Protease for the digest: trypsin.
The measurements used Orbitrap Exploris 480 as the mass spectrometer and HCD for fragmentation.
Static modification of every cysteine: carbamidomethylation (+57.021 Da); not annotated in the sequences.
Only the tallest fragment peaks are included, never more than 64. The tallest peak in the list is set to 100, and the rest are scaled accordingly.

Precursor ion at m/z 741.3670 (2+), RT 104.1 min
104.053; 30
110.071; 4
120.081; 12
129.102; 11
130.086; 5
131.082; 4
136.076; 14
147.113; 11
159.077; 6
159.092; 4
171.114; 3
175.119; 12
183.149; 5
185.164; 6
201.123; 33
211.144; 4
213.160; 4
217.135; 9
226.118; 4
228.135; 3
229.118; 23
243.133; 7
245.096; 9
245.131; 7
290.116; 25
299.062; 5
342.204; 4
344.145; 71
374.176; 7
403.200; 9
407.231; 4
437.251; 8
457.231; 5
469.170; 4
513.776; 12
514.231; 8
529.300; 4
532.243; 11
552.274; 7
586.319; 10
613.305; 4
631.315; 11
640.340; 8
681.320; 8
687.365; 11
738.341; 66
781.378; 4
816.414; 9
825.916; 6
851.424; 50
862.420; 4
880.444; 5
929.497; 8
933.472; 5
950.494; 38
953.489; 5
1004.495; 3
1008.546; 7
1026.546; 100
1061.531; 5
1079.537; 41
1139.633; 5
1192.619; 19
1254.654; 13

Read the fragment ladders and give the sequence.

The precursor sits at m/z 741.3670 with charge 2+, so the neutral mass is 1480.719 Da.

y series, read from the C-terminus, starting from water plus a proton (19.018):
y1 175.119: +156.101 = R
y3 437.251: +262.132 = possibly V + Y (order not shown)
y4 552.274: +115.023 = D
y5 681.320: +129.046 = E
y6 738.341: +57.021 = G
y7 851.424: +113.083 = L/I
y8 950.494: +99.070 = V
y9 1079.537: +129.043 = E
y10 1192.619: +113.082 = L/I
The gap from the last y ion to the whole peptide (MH+) is 289.11, which corresponds to a gap, not read here

b ladder, starting at 1.007 for a proton, read from the N-terminus:
b2 159.077: +158.070 = possibly A + S, or G + T (order not shown)
b3 290.116: +131.039 = M
b4 403.200: +113.084 = L/I
b5 532.243: +129.043 = E
b6 631.315: +99.072 = V

Partial sequence: {158.070}MLEVLGED{262.132}R. Leu and Ile weigh the same, so both are written L.

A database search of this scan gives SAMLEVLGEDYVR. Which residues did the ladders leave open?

SA accounts for the 158.070 gap (calc. 158.069).
YV accounts for the 262.132 gap (calc. 262.132).
The whole peptide comes to 1480.723 Da, against 1480.719 measured.

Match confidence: secure
Marked peaks: 104.053 immonium M, 131.082 a2, 136.076 immonium Y, 159.077 b2, 171.114 int LG, 175.119 y1, 185.164 int VL-28, 213.160 int VL, 217.135 int ML-28, 243.133 int LE, 245.131 int ML, 290.116 b3, 342.204 int LEV, 374.176 int MLE, 403.200 b4, 437.251 y3, 514.231 b5-18, 532.243 b5, 552.274 y4, 613.305 b6-18, 631.315 b6, 681.320 y5, 738.341 y6, 851.424 y7, 933.472 y8-17, 950.494 y8, 1061.531 y9-18, 1079.537 y9, 1192.619 y10
Apparently also in the isolation window: DIDLPLETGPGEVK [z=2] - 147.113 y1, 229.118 b2, 344.145 b3, 457.231 b4, 529.300 y5, 586.319 y6, 687.365 y7, 816.414 y8, 929.497 y9, 1026.546 y10, 1139.633 y11, 1254.654 y12